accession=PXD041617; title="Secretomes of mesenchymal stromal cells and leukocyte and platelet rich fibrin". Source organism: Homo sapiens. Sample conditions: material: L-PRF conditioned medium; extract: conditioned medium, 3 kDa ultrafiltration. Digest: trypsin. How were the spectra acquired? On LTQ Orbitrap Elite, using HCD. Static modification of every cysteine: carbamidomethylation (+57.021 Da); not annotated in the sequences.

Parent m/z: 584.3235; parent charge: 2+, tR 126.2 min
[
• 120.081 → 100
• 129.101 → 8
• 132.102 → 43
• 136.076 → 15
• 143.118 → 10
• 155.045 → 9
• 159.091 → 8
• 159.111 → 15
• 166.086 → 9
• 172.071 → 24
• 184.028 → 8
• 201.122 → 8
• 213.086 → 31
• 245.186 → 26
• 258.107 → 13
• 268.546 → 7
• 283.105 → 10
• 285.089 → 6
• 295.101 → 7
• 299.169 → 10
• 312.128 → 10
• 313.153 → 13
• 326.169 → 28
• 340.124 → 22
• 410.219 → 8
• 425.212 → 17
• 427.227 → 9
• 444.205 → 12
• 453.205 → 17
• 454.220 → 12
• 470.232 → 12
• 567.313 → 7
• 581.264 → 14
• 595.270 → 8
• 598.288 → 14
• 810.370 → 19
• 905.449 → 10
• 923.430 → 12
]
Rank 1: GNAGGIQPDLLI
Probability correct: 99%
PTMs: none | Molecular formula: C51H86N14O17 | Matched intensity: 42% | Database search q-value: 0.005 | From protein: NAD(P)H-hydrate epimerase (NAXE, Q8NCW5) | Precursor neutral mass: 1166.632 Da | Cleavage: one end was not made by the enzyme | Order taken from the database: G1-N2, A3-I6, P8-D9
Ions assigned: {"132.10": "y1", "245.19": "y2", "172.07": "b2", "470.23": "b6", "598.29": "b7", "810.37": "b9", "155.05": "b2-NH3", "283.11": "b4-NH3", "340.12": "b5-NH3", "453.21": "b6-NH3", "581.26": "b7-NH3", "905.45": "b10-H2O", "299.17": "int GIQ", "326.17": "int PDL"}